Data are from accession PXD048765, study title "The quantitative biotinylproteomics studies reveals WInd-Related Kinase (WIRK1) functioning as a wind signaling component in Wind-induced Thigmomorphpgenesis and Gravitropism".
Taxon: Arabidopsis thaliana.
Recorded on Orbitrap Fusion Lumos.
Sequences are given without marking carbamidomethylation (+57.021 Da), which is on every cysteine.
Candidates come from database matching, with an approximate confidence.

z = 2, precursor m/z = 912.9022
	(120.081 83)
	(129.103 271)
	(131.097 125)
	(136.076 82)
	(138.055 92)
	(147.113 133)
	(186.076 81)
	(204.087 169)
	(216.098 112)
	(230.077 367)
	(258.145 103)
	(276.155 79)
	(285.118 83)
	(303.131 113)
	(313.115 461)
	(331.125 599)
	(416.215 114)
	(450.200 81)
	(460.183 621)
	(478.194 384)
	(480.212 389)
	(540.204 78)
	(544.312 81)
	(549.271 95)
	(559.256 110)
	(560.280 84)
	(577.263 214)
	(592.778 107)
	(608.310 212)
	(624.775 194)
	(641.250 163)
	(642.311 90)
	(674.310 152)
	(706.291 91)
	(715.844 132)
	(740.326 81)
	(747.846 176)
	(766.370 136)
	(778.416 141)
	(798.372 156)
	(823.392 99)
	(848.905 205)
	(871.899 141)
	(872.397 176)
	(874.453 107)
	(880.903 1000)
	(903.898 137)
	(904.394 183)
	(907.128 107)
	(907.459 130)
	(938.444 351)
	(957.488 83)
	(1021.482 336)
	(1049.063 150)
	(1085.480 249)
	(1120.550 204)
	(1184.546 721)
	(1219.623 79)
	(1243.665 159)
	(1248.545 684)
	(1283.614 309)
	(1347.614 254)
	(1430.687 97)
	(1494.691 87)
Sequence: DNTFVYM(ox)CGLKGM(ox)EK
Probability correct: 99%
Mods: oxidation on M7 and oxidation on M13
Molecular formula: C77H121N19O26S3
Monoisotopic mass: 1823.7892 Da
Explained intensity: 81%
Bonds covered: 11 of 14
Ions assigned: 880.903 [precursor-CH4SO++] | 1184.546 [y10-CH4SO+] | 1248.545 [y10+] | 460.183 [b4-H2O+] | 331.125 [b3+] | 313.115 [b3-H2O+] | 480.212 [y4+] | 478.194 [b4+] | 230.077 [b2+] | 938.444 [y8+] | 1021.482 [y9-CH4SO+] | 1283.614 [y11-CH4SO+] | 129.103 [y1-H2O+] | 1347.614 [y11+] | 1085.480 [y9+] | 577.263 [b5+] | 608.310 [y5+] | 624.775 [y10++] | 904.394 [precursor-NH3++] | 747.846 [y12++] | 798.372 [y13++] | 674.310 [y11++] | 778.416 [y7+] | 903.898 [precursor-H2O++] | 766.370 [y13-CH4SO++] | 147.113 [y1+] | 715.844 [y12-CH4SO++] | 416.215 [y4-CH4SO+] | 303.131 [a3+] | 216.098 [int. NT] | 559.256 [b5-H2O+] | 592.778 [y10-CH4SO++] | 874.453 [y8-CH4SO+] | 258.145 [y2-H2O+] | 1430.687 [y12-CH4SO+] | 549.271 [a5+] | 642.311 [y11-CH4SO++] | 1494.691 [y12+] | 120.081 [F immonium] | 136.076 [Y immonium] | 740.326 [b6+] | 450.200 [a4+] | 544.312 [y5-CH4SO+] | 276.155 [y2+]